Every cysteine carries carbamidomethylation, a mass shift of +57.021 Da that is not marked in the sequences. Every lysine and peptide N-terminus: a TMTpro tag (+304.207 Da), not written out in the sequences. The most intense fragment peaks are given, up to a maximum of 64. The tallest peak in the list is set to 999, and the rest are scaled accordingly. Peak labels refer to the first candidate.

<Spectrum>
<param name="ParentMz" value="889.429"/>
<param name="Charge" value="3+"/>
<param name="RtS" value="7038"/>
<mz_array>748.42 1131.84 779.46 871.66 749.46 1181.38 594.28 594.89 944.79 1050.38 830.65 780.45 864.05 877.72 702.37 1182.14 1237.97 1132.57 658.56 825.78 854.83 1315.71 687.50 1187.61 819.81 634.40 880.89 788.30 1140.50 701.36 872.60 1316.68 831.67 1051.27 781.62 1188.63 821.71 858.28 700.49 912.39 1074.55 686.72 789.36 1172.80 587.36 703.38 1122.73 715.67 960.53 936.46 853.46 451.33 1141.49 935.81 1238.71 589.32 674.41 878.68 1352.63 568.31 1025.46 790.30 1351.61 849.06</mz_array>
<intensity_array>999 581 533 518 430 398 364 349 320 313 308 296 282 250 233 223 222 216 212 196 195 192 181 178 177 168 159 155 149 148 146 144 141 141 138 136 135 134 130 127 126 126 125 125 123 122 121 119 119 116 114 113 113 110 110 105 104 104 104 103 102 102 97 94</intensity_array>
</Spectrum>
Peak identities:
y5: 568.31
y7: 779.46
y13: 1351.61
b3: 634.40
b4: 748.42
b6: 960.53
b7: 1074.55
b8: 1187.61
b9: 1315.71
b11++: 715.67
b13++: 830.65
b15++: 944.79
b17++: 1050.38
b18++: 1131.84
b19++: 1181.38
b18-H2O++ or y10: 1122.73
b4 13C: 749.46
y7 13C: 780.45
b8 13C: 1188.63
b9 13C: 1316.68
y13 13C: 1352.63
Proposed peptides:
- TDLNPDNLQGGDDLDPNYVLSS 0.90
Molecular formula: C107[13C]7H177N27[15N]2O44
Bond coverage: 12 of 21
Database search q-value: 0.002
Protein: Creatine kinase B-type (Ckb, P07335)
Position in protein: 108-129
Organism: Rattus norvegicus
Peptide ends: one end was not made by the enzyme
Order not shown by the fragments: T1-L3, P5-D6, L14-D15, P16-N17, L20-S22

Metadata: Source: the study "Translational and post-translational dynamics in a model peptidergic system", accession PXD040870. The sample is from Rattus norvegicus. The proteins had been digested by trypsin. Fragment spectra were generated by CID and measured on Orbitrap Fusion Lumos. Fragment tolerance: 0.5 m/z.